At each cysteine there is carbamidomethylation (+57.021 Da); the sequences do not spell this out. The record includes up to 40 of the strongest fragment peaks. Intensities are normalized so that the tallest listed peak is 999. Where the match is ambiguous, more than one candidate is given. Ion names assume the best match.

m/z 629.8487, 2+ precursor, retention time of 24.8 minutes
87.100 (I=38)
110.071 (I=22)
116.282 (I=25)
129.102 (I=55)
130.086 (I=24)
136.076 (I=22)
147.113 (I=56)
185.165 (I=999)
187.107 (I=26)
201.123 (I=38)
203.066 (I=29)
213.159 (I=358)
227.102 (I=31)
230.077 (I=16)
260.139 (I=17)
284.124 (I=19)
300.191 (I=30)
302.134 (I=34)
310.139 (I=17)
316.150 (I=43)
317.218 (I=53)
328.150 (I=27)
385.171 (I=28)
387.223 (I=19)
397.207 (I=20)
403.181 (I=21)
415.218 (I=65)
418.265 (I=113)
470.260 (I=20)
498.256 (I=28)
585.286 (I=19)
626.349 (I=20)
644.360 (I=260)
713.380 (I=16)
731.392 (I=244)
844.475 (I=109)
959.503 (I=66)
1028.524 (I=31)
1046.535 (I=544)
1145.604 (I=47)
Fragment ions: 185.165 a2 | 1046.535 y10 | 213.159 b2 | 644.360 y6 | 731.392 y7 | 418.265 y4 | 844.475 y8 | 959.503 y9 | 415.218 b4 | 147.113 y1 | 129.102 y1-H2O | 317.218 y3 | 1145.604 y11 | 316.150 int(SDI) | 201.123 int(IS) | 302.134 int(VSD) | 1028.524 y10-H2O | 227.102 int(PE) | 300.191 b3 | 203.066 int(SD) | 498.256 int(PETGL) | 385.171 int(PETG) | 328.150 int(PET) | 187.107 int(VS) | 130.086 y1-NH3 | 403.181 int(SDIS) | 626.349 y6-H2O | 397.207 b4-H2O | 387.223 a4 | 284.124 int(VSD-H2O) | 310.139 int(PET-H2O) | 713.380 y7-H2O
Call: IVSDISPETGLK
Est. probability: 0.99
Mods: none; Theoretical neutral mass: 1257.6816 Da; Error: +1.0 ppm; Protein: Stage 0 sporulation protein A homolog (cheV, C7G6V9); Location: 146-157

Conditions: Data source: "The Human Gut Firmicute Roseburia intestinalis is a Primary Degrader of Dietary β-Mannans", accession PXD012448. Origin (species): Roseburia intestinalis L1-82. Recorded for this sample: strain: L1-82; genome: PRJNA30005; medium: YCFA with 0.5% glucose; time: mid-exponential phase. Protease for the digest: trypsin. Peptides were fragmented with HCD and the spectra were recorded on Q Exactive.